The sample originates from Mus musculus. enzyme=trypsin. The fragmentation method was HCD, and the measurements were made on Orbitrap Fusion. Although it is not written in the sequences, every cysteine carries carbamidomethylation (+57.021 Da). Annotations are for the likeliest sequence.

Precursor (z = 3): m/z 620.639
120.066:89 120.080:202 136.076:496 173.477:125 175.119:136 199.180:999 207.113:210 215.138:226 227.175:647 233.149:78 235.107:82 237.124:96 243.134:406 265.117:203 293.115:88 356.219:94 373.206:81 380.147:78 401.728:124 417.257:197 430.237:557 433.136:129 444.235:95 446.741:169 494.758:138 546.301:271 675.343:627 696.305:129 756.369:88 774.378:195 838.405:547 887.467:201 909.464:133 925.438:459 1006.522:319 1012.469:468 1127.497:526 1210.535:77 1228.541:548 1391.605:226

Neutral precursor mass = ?
Evaluating 3 × (m/z − 1.00728) gives 1858.895 Da.

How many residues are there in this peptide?
14 amino acid residues.

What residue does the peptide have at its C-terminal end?
It is arginine (R).

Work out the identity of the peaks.
175.119 [y1 +R] | 417.257 [y2 +K(gg)] | 546.301 [y3 +E] | 675.343 [y4 +E] | 838.405 [y5 +Y] | 925.438 [y6 +S] | 1012.469 [y7 +S] | 1127.497 [y8 +D] | 1228.541 [y9 +T] | 1391.605 [y10 +Y] | 696.305 [y10++] | 227.175 [b2 +LL] | 1210.535 [y9-H2O] | 199.180 [a2] | 215.138 [int(LE-CO)] | 237.124 [int(YT-CO)] | 243.134 [int(LE)] | 265.117 [int(YT)] | 293.115 [int(EY)] | 356.219 [int(LLE)] | 380.147 [int(YTD)] | 136.076 [immonium Y]

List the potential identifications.
LLLEYTDSSYEEK(gg)R
Certainty: confident
Other possibilities: none